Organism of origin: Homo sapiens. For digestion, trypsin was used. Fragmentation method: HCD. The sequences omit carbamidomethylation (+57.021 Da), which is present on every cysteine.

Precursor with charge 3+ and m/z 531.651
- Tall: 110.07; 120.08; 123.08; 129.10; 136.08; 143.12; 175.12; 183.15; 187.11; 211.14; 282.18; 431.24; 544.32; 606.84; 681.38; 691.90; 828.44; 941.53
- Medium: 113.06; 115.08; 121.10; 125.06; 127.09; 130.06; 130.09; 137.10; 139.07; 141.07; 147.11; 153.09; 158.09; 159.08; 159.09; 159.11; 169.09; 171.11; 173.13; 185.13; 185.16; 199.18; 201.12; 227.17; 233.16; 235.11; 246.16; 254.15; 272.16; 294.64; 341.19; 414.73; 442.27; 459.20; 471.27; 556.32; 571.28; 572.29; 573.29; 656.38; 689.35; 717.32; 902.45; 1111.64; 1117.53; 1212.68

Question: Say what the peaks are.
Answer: y1 +R at 175.12 | y2 +A at 246.16 | y4 +GQ at 431.24 | y5 +L at 544.32 | y6 +H at 681.38 | y6++ at 341.19 | y7 +F at 828.44 | y7++ at 414.73 | y8 +I at 941.53 | y8++ at 471.27 | y10 +GL at 1111.64 | y10++ at 556.32 | y11 +T at 1212.68 | y11++ at 606.84 | y12++ +V at 656.38 | y13++ +A at 691.90 | b2 +PL at 211.14 | b3 +A at 282.18 | y1-NH3 at 158.09 | a2 at 183.15 | int TG-H2O at 141.07 | int AV-CO at 143.12 | int TG at 159.08 | int AV at 171.11 | int VT-CO at 173.13 | int LA at 185.13 | int LI-CO at 199.18 | int VT at 201.12 | int LI at 227.17 | int AVT-H2O at 254.15 | int AVT at 272.16 | immonium H at 110.07 | immonium F at 120.08

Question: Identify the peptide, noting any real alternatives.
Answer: PLAVTGLIFHLGQAR
P(correct): 90%

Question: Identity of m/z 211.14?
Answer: The ion at m/z 211.14 is b2, corresponding to the first 2 residues (PL), charge 1+.

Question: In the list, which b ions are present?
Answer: b2 and b3.

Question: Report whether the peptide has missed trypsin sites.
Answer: There are none.

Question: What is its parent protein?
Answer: Laminin subunit alpha-5 (LAMA5, O15230), residues 3551 to 3565.